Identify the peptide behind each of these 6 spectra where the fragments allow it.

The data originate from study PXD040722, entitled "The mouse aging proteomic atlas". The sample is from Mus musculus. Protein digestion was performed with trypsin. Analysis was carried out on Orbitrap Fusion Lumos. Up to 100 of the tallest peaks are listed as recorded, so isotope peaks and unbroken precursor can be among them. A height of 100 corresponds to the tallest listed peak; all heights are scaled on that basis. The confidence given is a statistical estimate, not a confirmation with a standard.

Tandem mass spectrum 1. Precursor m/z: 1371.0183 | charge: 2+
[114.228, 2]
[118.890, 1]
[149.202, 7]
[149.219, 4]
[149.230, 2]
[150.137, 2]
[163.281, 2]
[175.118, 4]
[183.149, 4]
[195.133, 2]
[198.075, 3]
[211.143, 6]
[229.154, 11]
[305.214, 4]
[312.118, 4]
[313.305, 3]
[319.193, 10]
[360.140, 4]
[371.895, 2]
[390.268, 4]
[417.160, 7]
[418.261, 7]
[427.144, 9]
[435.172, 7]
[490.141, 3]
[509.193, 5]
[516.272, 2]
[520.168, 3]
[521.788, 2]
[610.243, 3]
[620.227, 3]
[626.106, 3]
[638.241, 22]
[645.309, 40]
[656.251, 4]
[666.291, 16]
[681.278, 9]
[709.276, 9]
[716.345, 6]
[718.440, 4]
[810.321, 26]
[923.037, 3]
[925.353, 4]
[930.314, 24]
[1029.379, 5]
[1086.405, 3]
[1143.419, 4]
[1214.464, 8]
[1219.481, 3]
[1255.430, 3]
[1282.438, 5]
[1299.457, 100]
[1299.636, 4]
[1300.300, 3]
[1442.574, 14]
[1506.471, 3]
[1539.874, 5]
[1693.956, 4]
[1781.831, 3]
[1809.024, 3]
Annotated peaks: y1 at 175.118; y4 at 509.193; y5 at 610.243; y6 at 681.278; y7 at 810.321; y8 at 925.353; y11 at 1299.457; b3 at 666.291; b5 at 930.314; b6 at 1029.379; b7 at 1086.405; b8 at 1143.419; b9 at 1214.464; b11 at 1442.574; y11-NH3 at 1282.438; internal DEAT at 417.160; internal DPQC[+45.9877] at 490.141; whole tag at 305.214
Proposed peptides:
1. [+304.2071]-PC[+45.9877]DC[+45.9877]DVGGALDPQC[+45.9877]DEATGQC[+45.9877]R | good, 90%

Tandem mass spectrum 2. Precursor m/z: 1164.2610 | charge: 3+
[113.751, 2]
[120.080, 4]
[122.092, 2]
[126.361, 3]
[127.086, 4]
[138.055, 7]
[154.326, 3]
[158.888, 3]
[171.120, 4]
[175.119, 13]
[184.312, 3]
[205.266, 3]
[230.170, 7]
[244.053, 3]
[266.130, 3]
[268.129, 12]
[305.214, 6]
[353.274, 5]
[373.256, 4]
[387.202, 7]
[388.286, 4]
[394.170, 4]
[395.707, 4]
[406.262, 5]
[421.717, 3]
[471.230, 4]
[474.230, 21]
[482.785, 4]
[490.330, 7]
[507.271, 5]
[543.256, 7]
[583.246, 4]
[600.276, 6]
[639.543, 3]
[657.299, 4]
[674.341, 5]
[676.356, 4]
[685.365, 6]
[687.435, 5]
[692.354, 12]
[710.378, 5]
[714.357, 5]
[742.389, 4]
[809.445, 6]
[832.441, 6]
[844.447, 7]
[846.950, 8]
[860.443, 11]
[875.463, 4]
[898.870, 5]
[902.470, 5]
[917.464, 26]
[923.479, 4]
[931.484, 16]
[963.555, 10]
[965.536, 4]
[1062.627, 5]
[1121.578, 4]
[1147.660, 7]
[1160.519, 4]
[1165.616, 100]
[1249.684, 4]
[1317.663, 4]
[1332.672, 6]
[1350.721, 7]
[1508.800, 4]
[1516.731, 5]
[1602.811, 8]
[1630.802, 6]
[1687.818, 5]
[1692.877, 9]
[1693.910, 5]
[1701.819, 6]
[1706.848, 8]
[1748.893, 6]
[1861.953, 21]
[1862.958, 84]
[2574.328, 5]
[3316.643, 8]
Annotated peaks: no assignments
Proposed peptides: unknown

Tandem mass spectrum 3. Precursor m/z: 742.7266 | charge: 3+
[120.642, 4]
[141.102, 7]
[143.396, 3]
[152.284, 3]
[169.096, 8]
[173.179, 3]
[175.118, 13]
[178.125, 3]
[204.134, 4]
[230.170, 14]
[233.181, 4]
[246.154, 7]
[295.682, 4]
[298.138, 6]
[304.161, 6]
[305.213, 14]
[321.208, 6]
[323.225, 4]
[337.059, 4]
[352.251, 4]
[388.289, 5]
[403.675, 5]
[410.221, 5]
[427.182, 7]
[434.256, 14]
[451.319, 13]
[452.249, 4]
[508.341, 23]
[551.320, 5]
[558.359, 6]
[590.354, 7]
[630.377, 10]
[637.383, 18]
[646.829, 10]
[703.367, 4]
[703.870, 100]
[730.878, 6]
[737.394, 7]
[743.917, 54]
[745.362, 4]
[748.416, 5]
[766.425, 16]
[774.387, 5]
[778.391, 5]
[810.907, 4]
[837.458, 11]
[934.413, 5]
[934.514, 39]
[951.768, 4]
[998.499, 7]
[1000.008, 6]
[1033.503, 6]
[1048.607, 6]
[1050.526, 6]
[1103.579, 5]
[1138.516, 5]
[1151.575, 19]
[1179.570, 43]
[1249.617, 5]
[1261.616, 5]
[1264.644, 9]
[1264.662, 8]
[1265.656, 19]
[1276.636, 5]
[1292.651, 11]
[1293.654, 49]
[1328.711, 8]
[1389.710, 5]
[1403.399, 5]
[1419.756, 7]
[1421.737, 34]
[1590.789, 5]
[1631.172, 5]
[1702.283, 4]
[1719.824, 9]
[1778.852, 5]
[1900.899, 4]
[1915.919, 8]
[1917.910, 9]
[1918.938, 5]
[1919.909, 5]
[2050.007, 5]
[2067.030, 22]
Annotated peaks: y1 at 451.319; y2 at 508.341; y3 at 637.383; y4 at 766.425; y5 at 837.458; y6 at 934.514; b1 at 434.256; b2 at 590.354; b2²⁺ at 295.682; b6 at 1050.526; b7 at 1179.570; b8 at 1292.651; b8²⁺ at 646.829; b9 at 1389.710; b10²⁺ at 730.878; y4-H2O at 748.416; b6-NH3 at 1033.503; a7 at 1151.575; a8 at 1264.662; internal PAE at 298.138; internal PAEE at 427.182; whole tag at 305.213
Proposed peptides:
1. (tmtpro)-ERW(ox)GSNELPAEEGK(tmtpro) | fair, 70%
2. other | speculative, 30%

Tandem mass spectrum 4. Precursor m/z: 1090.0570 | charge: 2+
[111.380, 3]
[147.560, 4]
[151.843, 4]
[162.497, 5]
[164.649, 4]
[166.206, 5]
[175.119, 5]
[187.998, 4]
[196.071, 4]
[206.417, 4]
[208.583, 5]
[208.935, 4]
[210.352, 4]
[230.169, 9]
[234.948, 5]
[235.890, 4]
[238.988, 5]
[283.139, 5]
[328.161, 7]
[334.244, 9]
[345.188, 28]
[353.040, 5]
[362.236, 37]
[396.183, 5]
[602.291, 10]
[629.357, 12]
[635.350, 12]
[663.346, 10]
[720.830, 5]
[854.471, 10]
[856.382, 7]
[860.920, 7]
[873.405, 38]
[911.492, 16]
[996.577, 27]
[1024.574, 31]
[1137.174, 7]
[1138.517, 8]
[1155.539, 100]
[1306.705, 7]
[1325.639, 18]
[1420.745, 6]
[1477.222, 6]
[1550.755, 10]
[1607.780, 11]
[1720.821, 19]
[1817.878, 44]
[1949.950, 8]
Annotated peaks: y1 at 175.119; y3 at 345.188; y6 at 602.291; y9 at 873.405; y12 at 1155.539; y14 at 1325.639; y16 at 1550.755; y17 at 1607.780; y18 at 1720.821; y18²⁺ at 860.920; y19 at 1817.878; b1 at 362.236; b4 at 629.357; b6 at 854.471; b7 at 911.492; b8 at 1024.574; b11 at 1306.705; y3-NH3 at 328.161; y9-NH3 at 856.382; y12-NH3 at 1138.517; a1 at 334.244; a8 at 996.577; internal GPQ at 283.139
Proposed peptides:
1. (tmtpro)-GPP(ox)GPQGLPGQP(ox)GTAGEP(ox)GR | fair, 75%
2. other | speculative, 25%

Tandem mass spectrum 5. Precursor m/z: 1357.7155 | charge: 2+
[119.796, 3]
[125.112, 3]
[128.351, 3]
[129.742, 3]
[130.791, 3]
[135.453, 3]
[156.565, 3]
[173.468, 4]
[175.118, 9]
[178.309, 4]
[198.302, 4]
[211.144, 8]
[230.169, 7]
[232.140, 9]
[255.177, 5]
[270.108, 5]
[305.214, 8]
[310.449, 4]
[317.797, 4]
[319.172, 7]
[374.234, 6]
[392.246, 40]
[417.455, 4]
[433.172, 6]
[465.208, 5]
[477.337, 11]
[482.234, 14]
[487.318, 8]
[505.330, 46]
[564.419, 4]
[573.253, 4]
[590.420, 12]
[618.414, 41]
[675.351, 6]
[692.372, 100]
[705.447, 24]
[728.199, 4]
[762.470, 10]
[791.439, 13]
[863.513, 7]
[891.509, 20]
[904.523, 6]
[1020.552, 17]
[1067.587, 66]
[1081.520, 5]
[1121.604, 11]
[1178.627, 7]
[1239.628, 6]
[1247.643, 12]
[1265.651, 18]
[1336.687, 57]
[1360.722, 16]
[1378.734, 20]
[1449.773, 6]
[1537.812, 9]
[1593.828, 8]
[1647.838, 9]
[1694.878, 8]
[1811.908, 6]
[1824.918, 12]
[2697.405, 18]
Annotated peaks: y1 at 175.118; y2 at 232.140; y3 at 319.172; y4 at 482.234; y6 at 692.372; y7 at 791.439; y8 at 904.523; y9 at 1067.587; y11 at 1239.628; y12 at 1336.687; y13 at 1449.773; y15 at 1593.828; y16 at 1694.878; b1 at 392.246; b2 at 505.330; b3 at 618.414; b4 at 705.447; b5 at 762.470; b6 at 891.509; b7 at 1020.552; b8 at 1121.604; b9 at 1178.627; b10 at 1265.651; b11 at 1378.734; b14 at 1647.838; y4-NH3 at 465.208; y6-NH3 at 675.351; b2-H2O at 487.318; b10-H2O at 1247.643; b11-H2O at 1360.722; a2 at 477.337; a3 at 590.420; a6 at 863.513; internal LP at 211.144; internal PGN(deam) at 270.108; internal PGN(deam)Y at 433.172; whole tag at 305.214
Proposed peptides:
1. (tmtpro)-SLLSGEETGSLPGN(deam)YLVPIYSGR | firm, 99%
Calculated monoisotopic mass: 2713.4135 Da
Backbone bonds with an ion: 20 of 22

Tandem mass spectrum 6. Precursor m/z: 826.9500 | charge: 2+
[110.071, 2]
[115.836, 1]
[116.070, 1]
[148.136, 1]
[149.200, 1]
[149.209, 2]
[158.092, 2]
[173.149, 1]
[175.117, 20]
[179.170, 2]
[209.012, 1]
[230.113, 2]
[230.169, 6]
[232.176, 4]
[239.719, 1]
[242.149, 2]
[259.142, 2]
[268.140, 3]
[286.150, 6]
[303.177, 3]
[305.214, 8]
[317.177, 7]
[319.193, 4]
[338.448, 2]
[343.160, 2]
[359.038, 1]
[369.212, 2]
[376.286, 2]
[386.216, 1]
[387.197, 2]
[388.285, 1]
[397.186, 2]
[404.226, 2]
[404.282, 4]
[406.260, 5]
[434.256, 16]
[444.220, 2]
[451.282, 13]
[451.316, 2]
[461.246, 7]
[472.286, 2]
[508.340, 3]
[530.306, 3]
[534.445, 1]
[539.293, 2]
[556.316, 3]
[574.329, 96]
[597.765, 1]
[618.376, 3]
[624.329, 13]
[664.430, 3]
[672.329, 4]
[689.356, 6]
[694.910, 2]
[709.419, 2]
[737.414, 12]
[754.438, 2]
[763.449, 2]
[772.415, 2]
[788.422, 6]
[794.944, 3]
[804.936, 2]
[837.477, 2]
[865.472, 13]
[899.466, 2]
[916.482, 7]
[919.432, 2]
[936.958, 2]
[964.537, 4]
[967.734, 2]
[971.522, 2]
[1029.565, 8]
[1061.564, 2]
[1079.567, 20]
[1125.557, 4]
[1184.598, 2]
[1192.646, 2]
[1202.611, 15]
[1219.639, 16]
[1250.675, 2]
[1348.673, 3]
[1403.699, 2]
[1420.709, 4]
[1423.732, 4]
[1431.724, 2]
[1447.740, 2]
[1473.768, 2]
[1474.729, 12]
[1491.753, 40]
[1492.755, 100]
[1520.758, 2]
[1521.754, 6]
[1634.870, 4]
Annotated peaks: y1 at 175.117; y2 at 303.177; y3 at 404.226; y4 at 461.246; y5 at 574.329; y6 at 689.356; y7 at 788.422; y8 at 916.482; y9 at 1029.565; y10 at 1219.639; b1 at 434.256; b2 at 624.329; b3 at 737.414; b4 at 865.472; b5 at 964.537; b6 at 1079.567; b7 at 1192.646; y1-NH3 at 158.092; y2-NH3 at 286.150; y3-H2O at 386.216; y3-NH3 at 387.197; y4-NH3 at 444.220; y5-H2O at 556.316; y6-NH3 at 672.329; y10-NH3 at 1202.611; b6-H2O at 1061.564; a1 at 406.260; a3 at 709.419; a4 at 837.477; internal TQ at 230.113; internal LQ at 242.149; internal QVD at 343.160; whole tag at 305.214
Proposed peptides:
1. (tmtpro)-EW(kyn)LQVDLGTQR | good, 90%
Calculated monoisotopic mass: 1651.8854 Da
Backbone bonds with an ion: 10 of 10